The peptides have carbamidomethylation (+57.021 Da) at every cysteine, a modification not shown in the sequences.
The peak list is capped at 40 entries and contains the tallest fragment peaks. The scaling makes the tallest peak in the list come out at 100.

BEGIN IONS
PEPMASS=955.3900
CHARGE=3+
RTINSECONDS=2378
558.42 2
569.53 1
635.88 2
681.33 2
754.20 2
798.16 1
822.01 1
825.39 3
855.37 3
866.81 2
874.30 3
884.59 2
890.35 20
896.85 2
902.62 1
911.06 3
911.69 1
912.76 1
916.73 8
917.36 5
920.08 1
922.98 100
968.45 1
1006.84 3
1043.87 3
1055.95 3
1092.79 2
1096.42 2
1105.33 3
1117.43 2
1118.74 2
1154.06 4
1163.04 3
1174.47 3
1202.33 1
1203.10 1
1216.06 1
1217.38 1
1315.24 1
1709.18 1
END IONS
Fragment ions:
635.88: y10^2
1055.95: y16^2
1154.06: y18^2
558.42: b5
754.20: b7
1092.79: b18^2
825.39: y13-H3PO4^2
1006.84: y16-H3PO4^2
1043.87: b18-H3PO4^2
916.73: y22-NH3^3 or y22-H2O^3
922.98: parent-H3PO4^3
Suggested sequence: VSQKDPVTYVS[Phospho]ET[Phospho]DEDDDFVCKK (prob. 90%)
Molecular formula: C115H180N28O51P2S | Theoretical neutral mass: 2863.1548 Da | Error: -2.3 ppm | Intensity explained: 65% | Cleavages seen: 4 of 22 | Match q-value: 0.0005 | Species: Mus musculus | Stretches of unproven order: V1-D5, P6-V7, T8-T13, D14-D18, F19-K23

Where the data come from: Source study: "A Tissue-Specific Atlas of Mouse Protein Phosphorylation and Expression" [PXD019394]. Organism(s): Mus musculus. Conditions of this sample: run type: fraction series; material: testis; extract: phosphopeptides, SCX-IMAC enrichment; fraction: 10. Proteolysis: trypsin. The measurements used LTQ Orbitrap as the mass spectrometer and CID for fragmentation. Fragment m/z values are accurate only to about 0.5.